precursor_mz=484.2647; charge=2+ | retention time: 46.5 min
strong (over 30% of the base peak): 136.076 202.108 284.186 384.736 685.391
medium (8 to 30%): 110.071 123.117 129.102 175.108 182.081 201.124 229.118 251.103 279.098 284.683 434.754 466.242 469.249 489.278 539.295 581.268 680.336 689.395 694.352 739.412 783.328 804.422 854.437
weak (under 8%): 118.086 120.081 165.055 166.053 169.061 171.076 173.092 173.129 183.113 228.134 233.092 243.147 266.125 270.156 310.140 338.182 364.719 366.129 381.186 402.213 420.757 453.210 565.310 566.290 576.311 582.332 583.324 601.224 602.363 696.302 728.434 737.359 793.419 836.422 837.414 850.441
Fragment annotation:
118.086	y1 +V
175.108	y2 +G
539.295	y5 +HQV
739.412	y7 +SI
854.437	y8 +D
229.118	b2 +ID
566.290	b5 +SIH
694.352	b6 +Q
793.419	b7 +V
850.441	b8 +G
836.422	y8-H2O
837.414	y8-NH3
201.124	a2
110.071	immonium H
Peptide: IDSIHQVGV, secure, 99%
Mods: none; Precursor error: +1.4 ppm; Backbone bonds with an ion: 7 of 8; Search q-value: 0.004; Order taken from the database: S3-I4
Apparently also in the isolation window: YDSLSNRL/2 at m/z 484.25, with b2 279.098, b3 366.129, y4 489.278, y5 602.363, y6 689.395, y7 804.422

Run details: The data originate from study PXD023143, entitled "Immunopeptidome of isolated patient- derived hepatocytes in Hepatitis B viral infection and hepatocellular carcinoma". The origin of the sample is Homo sapiens. Recorded for this sample: extract: HLA-I bound peptides (immunoprecipitation). Digestion protocol: none (no protease). MS instrument: Orbitrap Fusion Lumos | fragmentation: HCD.